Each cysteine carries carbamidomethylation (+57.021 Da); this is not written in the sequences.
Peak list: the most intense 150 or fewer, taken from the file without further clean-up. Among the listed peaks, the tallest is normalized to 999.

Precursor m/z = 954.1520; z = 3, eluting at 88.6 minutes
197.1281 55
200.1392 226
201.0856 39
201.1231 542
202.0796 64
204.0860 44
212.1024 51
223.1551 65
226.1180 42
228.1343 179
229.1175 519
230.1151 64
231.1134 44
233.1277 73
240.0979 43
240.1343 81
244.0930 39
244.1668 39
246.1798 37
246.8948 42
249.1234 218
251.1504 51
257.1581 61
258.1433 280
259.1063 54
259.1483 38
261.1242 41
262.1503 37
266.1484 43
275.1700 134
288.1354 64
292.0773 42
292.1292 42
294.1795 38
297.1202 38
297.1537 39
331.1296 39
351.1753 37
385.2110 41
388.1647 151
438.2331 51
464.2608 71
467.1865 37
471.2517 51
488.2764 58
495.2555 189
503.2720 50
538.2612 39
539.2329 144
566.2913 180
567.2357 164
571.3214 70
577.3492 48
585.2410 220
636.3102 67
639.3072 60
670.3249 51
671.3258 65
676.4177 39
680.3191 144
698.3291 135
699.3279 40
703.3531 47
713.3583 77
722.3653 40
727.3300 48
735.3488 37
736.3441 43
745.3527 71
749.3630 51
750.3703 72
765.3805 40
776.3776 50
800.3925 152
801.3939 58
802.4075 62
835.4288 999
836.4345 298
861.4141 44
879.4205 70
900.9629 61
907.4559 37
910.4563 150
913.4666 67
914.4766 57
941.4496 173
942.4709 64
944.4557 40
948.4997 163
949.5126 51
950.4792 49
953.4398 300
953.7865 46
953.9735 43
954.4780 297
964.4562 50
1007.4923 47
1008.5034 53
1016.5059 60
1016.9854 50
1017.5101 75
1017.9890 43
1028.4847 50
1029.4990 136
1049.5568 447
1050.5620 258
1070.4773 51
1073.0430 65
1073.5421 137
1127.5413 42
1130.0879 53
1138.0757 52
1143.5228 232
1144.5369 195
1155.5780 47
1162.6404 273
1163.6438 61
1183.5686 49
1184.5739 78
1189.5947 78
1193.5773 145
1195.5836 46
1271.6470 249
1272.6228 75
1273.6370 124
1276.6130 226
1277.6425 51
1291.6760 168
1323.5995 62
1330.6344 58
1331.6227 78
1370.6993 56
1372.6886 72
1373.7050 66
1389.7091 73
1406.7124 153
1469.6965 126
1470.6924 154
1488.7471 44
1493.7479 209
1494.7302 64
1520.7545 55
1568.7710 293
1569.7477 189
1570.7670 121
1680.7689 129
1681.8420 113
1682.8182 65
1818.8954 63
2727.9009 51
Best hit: VEAN[Deamidated]STLLNVHIVFEGEKEFDQNVK, 45%; VEANSTLLN[Deamidated]VHIVFEGEKEFDQNVK, 15%; VEANSTLLNVHIVFEGEKEFDQNVK at M+1, 5%
Marked peaks (top candidate):
  201.1231 a2
  229.1175 b2
  246.1798 y2
  351.1753 internal NVH
  464.2608 internal LNVH
  471.2517 y4-NH3
  488.2764 y4
  495.2555 y8-H2O++
  585.2410 b6-H2O
  698.3291 b7-H2O
  699.3279 b7-H2O iso1
  735.3488 y12++
  750.3703 y6
  776.3776 y13-NH3++
  861.4141 y7-H2O
  879.4205 y7
  900.9629 y15-H2O++
  950.4792 y16-H2O++
  1007.4923 y8
  1008.5034 y8 iso1
  1016.5059 y17++
  1073.0430 y18++
  1073.5421 y18++ iso1
  1193.5773 y10
  1272.6228 y22-NH3++
  1372.6886 y24-NH3++
  1469.6965 y12
  1470.6924 y12 iso1
  1568.7710 y13
  1681.8420 y14
  1818.8954 y15

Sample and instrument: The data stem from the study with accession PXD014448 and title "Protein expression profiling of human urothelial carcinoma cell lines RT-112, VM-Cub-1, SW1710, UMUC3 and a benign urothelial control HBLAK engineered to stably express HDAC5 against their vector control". The analysed material came from Homo sapiens. Sample conditions: strain: UM-UC-3; material: cultured cells; genotype: empty vector control; health: urothelial carcinoma; medium: DMEM GlutaMAX with 10% fetal calf serum. For digestion, trypsin was used. The fragmentation method was HCD, and the measurements were made on Q Exactive.